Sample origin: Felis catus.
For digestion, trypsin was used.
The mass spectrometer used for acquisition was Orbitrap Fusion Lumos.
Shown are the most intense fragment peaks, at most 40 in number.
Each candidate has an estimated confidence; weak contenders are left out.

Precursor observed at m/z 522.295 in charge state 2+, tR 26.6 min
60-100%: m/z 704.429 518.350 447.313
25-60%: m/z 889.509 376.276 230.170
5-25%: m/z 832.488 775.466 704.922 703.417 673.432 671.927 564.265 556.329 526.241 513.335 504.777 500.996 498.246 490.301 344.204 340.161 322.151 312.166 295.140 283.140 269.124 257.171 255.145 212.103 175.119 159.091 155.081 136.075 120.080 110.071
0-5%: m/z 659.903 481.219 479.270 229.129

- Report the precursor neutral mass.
  1042.575 Da, obtained as 2 × (m/z − 1.00728).

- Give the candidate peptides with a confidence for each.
  GPGGAWAAK(+229.16) 99%

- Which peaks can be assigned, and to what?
  155.08 [b2], 159.09 [Imm-W], 212.10 [b3], 230.17 [cleaved tag], 269.12 [b4], 283.14 [int. PGGA], 312.17 [a5], 322.15 [b5-H2O], 340.16 [b5], 344.20 [y4-NH3++], 376.28 [y1], 447.31 [y2], 498.25 [a6], 518.35 [y3], 526.24 [b6], 704.43 [y4], 775.47 [y5], 832.49 [y6], 889.51 [y7]

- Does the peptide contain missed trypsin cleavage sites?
  Zero.

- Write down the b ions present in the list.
  b2, b3, b4, b5 and b6.

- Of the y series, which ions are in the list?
  y1, y2, y3, y4, y5, y6 and y7.

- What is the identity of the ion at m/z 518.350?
  That peak, m/z 518.350, is y3: the last 3 residues (AAK), charge 1+.